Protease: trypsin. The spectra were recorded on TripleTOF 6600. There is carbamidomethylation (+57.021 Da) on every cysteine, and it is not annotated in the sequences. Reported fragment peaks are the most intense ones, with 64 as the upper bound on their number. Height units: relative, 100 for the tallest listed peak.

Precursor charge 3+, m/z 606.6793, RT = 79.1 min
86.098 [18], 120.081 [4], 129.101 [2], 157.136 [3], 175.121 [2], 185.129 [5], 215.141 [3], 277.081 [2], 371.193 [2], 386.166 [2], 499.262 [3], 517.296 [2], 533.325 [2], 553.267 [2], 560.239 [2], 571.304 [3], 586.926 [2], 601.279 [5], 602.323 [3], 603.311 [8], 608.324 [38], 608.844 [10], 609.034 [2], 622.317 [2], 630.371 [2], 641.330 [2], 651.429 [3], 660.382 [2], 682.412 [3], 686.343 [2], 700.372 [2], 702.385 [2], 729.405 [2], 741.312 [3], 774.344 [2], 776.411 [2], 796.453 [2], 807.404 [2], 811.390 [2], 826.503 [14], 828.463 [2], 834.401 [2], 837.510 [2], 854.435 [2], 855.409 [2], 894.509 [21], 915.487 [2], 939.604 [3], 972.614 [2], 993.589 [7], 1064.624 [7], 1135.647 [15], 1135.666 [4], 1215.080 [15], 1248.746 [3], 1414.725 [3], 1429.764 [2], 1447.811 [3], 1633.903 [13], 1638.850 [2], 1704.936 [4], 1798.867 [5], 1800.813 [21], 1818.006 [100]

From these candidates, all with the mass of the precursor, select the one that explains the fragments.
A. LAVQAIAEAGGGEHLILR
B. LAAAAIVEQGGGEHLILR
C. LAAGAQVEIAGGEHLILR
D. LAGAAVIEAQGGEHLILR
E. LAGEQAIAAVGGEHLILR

The peptide is LAGEQAIAAVGGEHLILR (E).

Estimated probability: 99%
Peak identities: 86.098 L/I immonium, 157.136 a2, 175.121 y1, 185.129 b2, 371.193 b4, 386.166 internal-AGEQ, 553.267 b6-NH3, 651.429 y5, 660.382 y13++, 700.372 b15-H2O++, 837.510 y7, 894.509 y8, 993.589 y9, 1064.624 y10, 1135.666 y11, 1248.746 y12, 1447.811 y14, 1633.903 y16, 1704.936 y17